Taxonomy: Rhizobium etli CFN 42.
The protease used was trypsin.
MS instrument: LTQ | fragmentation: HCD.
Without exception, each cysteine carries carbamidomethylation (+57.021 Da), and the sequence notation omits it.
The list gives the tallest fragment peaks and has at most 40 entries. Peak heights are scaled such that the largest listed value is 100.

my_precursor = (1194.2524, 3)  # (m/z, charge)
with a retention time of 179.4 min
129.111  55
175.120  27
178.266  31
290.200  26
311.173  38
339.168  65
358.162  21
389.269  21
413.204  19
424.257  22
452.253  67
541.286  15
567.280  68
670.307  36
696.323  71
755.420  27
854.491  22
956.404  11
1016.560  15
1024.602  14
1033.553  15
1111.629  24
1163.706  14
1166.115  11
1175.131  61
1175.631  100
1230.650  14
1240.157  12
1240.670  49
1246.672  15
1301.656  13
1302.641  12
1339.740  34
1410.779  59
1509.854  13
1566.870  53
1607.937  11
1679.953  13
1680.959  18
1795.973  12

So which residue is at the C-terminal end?
Residue: arginine (R).

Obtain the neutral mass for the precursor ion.
3579.735 Da, where the mass equals 3 times (m/z − 1.00728).

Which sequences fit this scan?
[-17.0265]-QNILDEMEFEPSIDAADIGVAVESGIVTLTGHAR
Reliability: 90%

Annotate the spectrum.
175.120 [y1]; 541.286 [y5]; 755.420 [y7]; 854.491 [y8]; 1024.602 [y10]; 1111.629 [y11]; 1240.670 [y12]; 1339.740 [y13]; 1410.779 [y14]; 1509.854 [y15]; 1566.870 [y16]; 1679.953 [y17]; 1175.131 [y24++]; 339.168 [b3]; 452.253 [b4]; 567.280 [b5]; 696.323 [b6]; 956.404 [b8]; 1166.115 [y24-H2O++]; 1230.650 [y25-H2O++]; 311.173 [a3]; 424.257 [a4]; 358.162 [internal LDE]; 413.204 [internal PSID]; 1175.631 [y24++ M+1]; 1680.959 [y17 M+1]

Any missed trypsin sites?
None present.

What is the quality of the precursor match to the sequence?
From the calculated m/z, 1194.2540, an error of -1.4 ppm follows.